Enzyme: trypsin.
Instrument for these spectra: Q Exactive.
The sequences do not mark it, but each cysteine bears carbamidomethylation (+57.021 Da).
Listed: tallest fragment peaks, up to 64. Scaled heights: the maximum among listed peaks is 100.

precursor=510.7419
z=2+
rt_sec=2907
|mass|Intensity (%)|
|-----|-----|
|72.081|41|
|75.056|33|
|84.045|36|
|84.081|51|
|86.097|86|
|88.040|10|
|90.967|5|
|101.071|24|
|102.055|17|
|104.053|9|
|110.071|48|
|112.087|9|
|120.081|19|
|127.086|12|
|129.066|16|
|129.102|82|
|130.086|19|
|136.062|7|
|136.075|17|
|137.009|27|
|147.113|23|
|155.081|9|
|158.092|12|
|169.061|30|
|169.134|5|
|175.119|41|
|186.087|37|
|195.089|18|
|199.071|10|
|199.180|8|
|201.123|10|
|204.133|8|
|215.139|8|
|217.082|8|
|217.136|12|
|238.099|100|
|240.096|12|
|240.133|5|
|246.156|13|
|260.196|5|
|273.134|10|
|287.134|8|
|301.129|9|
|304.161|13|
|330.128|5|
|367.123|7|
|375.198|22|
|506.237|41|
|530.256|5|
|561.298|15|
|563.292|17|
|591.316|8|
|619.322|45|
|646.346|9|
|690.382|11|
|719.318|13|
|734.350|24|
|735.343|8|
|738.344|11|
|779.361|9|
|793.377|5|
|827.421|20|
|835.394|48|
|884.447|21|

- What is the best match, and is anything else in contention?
  #1 GQTDLMAER, 99%

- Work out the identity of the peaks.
  immonium E-H2O 84.045, immonium L/I 86.097, immonium D 88.040, immonium Q 101.071, immonium E 102.055, immonium M 104.053, immonium R-NH3 112.087, a2 158.092, b2-NH3 169.061, y1 175.119, b2 186.087, b3 287.134, y2 304.161, y3 375.198, y4 506.237, y5 619.322, y6 734.350, y7 835.394

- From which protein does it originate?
  Synaptic vesicle glycoprotein 2B (SV2B, F6VJM4, Macaca mulatta), residues 76 to 84; it is shared, with other genes numbering 1.